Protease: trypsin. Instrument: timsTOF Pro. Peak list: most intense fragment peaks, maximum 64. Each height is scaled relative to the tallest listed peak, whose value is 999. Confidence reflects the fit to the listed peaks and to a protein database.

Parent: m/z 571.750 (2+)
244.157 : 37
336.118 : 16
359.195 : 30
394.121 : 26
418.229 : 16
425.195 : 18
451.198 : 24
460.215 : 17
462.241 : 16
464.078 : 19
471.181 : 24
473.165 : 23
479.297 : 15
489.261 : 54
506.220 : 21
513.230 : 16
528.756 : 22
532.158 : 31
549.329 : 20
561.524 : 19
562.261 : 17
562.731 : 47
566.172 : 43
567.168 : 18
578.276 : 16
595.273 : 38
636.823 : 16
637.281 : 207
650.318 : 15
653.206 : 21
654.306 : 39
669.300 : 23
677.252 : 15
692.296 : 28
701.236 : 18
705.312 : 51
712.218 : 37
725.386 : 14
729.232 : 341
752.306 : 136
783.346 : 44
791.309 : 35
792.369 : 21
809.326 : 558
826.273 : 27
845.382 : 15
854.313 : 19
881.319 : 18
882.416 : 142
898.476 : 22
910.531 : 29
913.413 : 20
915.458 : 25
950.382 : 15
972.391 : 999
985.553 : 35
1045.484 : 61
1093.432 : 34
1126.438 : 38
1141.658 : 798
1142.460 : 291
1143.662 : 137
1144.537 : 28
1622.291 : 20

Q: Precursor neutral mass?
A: 1141.485 Da, obtained as 2 × (m/z − 1.00728).

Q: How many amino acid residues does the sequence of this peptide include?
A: 10 amino acid residues.

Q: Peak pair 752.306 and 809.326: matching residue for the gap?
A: The residue mass of glycine (G) is 57.021, which matches the gap of 57.020.

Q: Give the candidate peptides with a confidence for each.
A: AVYGDYDDPK
Estimated probability: 99%

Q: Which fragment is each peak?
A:
* 336.118 = int(YGD)
* 359.195 = y3
* 394.121 = int(DYD)
* 506.220 = b5
* 637.281 = y5
* 752.306 = y6
* 791.309 = y7-H2O
* 809.326 = y7
* 881.319 = b8-H2O
* 972.391 = y8

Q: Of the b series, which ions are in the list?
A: b5.

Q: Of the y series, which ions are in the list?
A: y3, y5, y6, y7 and y8.

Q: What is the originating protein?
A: Dienelactone hydrolase domain-containing protein (PDIGIT_LOCUS8249, A0A9W4UHM5), residues 302 to 311.

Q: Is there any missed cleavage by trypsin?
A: Zero missed sites.